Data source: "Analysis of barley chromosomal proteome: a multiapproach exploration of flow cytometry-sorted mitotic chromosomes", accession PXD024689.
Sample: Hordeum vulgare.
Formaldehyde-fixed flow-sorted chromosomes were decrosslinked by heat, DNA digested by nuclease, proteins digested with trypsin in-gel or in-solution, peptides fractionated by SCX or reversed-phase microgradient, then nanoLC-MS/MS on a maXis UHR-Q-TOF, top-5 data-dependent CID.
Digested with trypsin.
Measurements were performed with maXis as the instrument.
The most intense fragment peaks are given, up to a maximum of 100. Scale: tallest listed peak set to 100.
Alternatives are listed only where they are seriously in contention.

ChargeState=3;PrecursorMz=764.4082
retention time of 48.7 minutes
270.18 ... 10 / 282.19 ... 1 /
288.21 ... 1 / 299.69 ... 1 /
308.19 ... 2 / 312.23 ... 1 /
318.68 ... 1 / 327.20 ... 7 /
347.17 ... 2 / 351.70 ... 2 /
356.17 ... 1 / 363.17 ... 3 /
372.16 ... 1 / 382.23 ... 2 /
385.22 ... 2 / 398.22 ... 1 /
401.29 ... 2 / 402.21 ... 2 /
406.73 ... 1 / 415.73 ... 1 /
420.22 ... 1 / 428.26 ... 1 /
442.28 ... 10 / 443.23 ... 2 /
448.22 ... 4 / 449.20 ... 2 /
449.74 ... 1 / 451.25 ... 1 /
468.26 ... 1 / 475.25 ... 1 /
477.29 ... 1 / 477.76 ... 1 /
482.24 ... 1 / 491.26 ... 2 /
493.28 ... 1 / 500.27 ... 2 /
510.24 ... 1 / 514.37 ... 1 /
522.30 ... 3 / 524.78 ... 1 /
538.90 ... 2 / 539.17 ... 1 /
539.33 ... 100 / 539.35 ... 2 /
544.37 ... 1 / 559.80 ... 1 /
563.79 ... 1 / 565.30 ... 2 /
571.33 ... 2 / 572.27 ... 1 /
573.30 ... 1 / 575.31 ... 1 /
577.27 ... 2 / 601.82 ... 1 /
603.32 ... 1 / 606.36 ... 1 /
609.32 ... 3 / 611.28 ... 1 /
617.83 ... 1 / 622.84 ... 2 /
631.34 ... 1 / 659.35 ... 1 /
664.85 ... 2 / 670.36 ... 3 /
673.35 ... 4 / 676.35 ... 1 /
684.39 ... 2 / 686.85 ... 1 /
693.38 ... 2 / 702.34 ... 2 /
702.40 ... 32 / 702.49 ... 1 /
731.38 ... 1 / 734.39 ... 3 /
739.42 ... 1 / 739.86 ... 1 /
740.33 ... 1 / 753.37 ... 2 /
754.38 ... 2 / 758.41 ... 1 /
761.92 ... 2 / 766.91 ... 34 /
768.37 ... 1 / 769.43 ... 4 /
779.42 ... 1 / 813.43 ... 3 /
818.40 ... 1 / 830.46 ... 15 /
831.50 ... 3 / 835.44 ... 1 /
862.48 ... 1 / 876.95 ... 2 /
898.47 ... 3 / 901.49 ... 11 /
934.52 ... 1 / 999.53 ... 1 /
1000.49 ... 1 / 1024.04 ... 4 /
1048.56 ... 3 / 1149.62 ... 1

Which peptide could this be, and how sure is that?
MIPTKPM(+15.99)VVETFAQYPPLGR [secure, 99%]

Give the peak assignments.
539.33	y5
702.40	y6
830.46	y7
901.49	y8
442.28	y4
327.20	internal PTK
1024.04	y18++
448.22	internal TFAQ
522.30	y5-NH3
363.17	internal AQY
813.43	y7-NH3
670.36	internal PTKPM(+15.99)V
1048.56	y9
347.17	internal FAQ
443.23	b4
351.70	y6++
571.33	b5
686.85	b12-H2O++
575.31	y10++
451.25	y8++
510.24	internal FAQY
415.73	y7++
758.41	parent-H2O+++
731.38	b13++
1149.62	y10
524.78	y9++

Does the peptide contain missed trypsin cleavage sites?
Missed cleavages: none.

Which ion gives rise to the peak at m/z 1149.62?
m/z 1149.62 = y10; the last 10 residues (TFAQYPPLGR), charge 1+.

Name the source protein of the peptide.
Elongation factor 1-alpha (P34824), residues 392 to 411; the same sequence is also encoded elsewhere (other genes: 1).